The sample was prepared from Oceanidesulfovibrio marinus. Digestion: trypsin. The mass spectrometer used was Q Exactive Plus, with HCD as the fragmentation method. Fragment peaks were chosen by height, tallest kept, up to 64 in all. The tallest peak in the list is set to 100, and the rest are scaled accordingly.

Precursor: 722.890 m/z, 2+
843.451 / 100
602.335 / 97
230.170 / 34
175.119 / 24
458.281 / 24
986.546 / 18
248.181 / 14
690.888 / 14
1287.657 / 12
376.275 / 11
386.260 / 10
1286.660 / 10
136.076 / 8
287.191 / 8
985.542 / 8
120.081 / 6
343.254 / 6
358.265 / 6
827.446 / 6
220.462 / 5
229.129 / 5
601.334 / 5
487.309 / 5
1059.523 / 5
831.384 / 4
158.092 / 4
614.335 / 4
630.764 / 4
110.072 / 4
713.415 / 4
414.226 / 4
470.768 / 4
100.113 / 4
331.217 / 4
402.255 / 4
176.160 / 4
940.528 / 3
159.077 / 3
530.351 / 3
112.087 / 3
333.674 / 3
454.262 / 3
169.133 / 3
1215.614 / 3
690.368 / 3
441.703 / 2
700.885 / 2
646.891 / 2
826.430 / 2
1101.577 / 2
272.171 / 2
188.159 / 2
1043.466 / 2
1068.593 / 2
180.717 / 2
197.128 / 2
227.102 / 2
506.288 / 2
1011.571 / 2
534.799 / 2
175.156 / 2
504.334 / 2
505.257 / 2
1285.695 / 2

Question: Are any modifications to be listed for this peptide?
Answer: Yes. Modification(s): a TMT 6/10/11-plex tag on the N-terminus.

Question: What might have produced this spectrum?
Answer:
1. [+229.1629]-GVTDPGALAGMAR (0.99)

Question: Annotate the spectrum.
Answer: 175.119 is y1, 505.257 is y5, 843.451 is y9, 1059.523 is y11, 287.191 is b1, 386.260 is b2, 487.309 is b3, 602.335 is b4, 827.446 is b7, 940.528 is b8, 1011.571 is b9, 1068.593 is b10, 158.092 is y1-NH3, 229.129 is y2-NH3, 826.430 is y9-NH3, 358.265 is a2, 112.087 is imm. R-NH3, 230.170 is intact tag

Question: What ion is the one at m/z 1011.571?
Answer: At m/z 1011.571 the ion is b9, which denotes the first 9 residues (GVTDPGALA), charge 1+.